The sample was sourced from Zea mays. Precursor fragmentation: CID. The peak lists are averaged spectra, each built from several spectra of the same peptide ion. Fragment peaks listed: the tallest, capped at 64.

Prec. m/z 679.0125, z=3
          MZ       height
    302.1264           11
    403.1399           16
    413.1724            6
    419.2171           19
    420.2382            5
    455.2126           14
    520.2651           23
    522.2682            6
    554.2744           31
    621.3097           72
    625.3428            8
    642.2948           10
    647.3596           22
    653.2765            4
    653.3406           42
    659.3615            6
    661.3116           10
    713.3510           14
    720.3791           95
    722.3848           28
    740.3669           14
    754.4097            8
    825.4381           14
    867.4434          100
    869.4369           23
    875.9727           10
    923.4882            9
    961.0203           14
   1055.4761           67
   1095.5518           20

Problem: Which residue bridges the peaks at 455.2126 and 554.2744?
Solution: A gap of 99.0618 fits valine (V), residue mass 99.0684.

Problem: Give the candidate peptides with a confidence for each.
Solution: PLEDVVSEADIFVTTTGNK, 0.99

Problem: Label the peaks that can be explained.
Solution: 419.2171 (y(4)) | 520.2651 (y(5)) | 621.3097 (y(6)) | 720.3791 (y(7)) | 867.4434 (y(8)) | 1095.5518 (y(10)) | 455.2126 (b(4)) | 554.2744 (b(5)) | 653.3406 (b(6)) | 740.3669 (b(7)) | 1055.4761 (b(10)) | 625.3428 (a(6)) | 403.1399 (int. SEAD)

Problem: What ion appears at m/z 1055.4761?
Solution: The m/z 1055.4761 peak is b(10), meaning the first 10 residues (PLEDVVSEAD), charge 1+.

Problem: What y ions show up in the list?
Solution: y4, y5, y6, y7, y8 and y10.

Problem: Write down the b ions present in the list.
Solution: b4, b5, b6, b7 and b10.